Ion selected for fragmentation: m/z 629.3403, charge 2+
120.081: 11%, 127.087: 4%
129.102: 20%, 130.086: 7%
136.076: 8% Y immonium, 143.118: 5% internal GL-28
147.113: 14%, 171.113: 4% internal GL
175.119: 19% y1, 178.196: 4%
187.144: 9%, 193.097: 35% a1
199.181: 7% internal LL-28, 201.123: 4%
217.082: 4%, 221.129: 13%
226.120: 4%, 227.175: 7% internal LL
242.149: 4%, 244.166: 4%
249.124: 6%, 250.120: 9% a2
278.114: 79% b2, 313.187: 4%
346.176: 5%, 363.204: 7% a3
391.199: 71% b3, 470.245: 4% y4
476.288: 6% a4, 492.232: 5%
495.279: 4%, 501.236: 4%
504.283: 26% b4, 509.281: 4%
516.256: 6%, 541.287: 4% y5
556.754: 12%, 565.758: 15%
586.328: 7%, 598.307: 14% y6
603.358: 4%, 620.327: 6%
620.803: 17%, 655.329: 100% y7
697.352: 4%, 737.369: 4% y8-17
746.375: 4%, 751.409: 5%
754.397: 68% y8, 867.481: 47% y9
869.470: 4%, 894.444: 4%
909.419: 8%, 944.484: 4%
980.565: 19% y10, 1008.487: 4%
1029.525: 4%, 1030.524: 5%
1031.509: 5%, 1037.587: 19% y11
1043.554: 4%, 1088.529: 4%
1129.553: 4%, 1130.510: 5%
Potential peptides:
- [Carbamidomethyl]-YGLLVGGAASHR - 85%
- something else - 15%
Mods: carbamidomethylation on the N-terminus
Precursor mass error: +2.8 ppm
Share of listed intensity explained: 68%
Bonds covered: 9 of 11
Protein's organism: Homo sapiens

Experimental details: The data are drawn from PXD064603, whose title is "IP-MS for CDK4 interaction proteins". Origin (species): Homo sapiens. Sample details: strain: HEK-293T; material: cells; genotype: Flag-CDK4 overexpression; treatment: anti-Flag immunoprecipitation; time: 48 h after transfection; extract: Flag M2-agarose pull-down, SDS-PAGE. The sample was digested using trypsin. Instrument: Orbitrap Fusion Lumos; fragmentation: HCD.